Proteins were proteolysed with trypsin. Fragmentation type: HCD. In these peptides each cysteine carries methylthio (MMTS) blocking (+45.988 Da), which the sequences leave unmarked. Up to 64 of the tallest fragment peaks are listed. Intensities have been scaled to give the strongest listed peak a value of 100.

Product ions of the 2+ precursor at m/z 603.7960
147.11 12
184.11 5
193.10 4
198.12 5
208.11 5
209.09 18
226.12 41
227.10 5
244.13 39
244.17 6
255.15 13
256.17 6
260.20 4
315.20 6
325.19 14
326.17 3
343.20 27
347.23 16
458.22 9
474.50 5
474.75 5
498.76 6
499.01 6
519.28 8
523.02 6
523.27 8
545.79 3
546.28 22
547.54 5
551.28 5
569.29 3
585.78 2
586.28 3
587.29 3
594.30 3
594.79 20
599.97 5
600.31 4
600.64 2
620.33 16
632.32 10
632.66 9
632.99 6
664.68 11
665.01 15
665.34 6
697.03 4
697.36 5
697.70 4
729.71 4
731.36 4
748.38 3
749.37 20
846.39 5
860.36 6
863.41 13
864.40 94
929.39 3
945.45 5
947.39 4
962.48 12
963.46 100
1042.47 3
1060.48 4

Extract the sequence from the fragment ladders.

Since the precursor at m/z 603.7960 has charge 2+, its neutral mass is 1205.577 Da.

Series: y; read from: C-terminus; start: water plus a proton (19.018):
y1 147.11: +128.09 = K
y2 260.20: +113.09 = L/I
y3 347.23: +87.03 = S
y5 519.28: +172.05 = a gap that could be D + G
y6 620.33: +101.05 = T
y7 749.37: +129.04 = E
y8 864.40: +115.03 = D
y9 963.46: +99.06 = V
Intact peptide (MH+) less the final y ion: 243.12 = a gap that could be D + K, or R + S

Reading from the N-terminal end, the b series starts at a proton (1.007):
b2 244.13: +243.12 = a gap that could be D + K, or R + S
b3 343.20: +99.07 = V
b4 458.22: +115.02 = D
b(n) 860.36: +402.14 = a gap, not read here
b(n) 947.39: +87.03 = S
b(n) 1060.48: +113.09 = L/I
From: last b ion; to: whole peptide (MH+ - H2O); difference: 128.09 = K

Partial sequence: <gap 243.12>VDET<gap 172.05>SLK. L = Leu or Ile.

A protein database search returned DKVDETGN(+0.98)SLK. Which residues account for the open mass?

DK accounts for the 243.12 gap (calc. 243.122).
GN(+0.98) accounts for the 172.05 gap (calc. 172.048).
Whole peptide: calculated 1205.578 Da, measured 1205.577.

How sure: 0.98
Assigned peaks:
147.11,y1
260.20,y2
347.23,y3
519.28,y5
620.33,y6
749.37,y7
864.40,y8
963.46,y9
546.28,y10 2+
244.13,b2
343.20,b3
458.22,b4
860.36,b8
947.39,b9
1060.48,b10
731.36,y7-H2O
846.39,y8-H2O
945.45,y9-H2O
226.12,b2-H2O
227.10,b2-NH3
325.19,b3-H2O
326.17,b3-NH3
929.39,b9-H2O
1042.47,b10-H2O
315.20,a3
594.79,parent-H2O 2+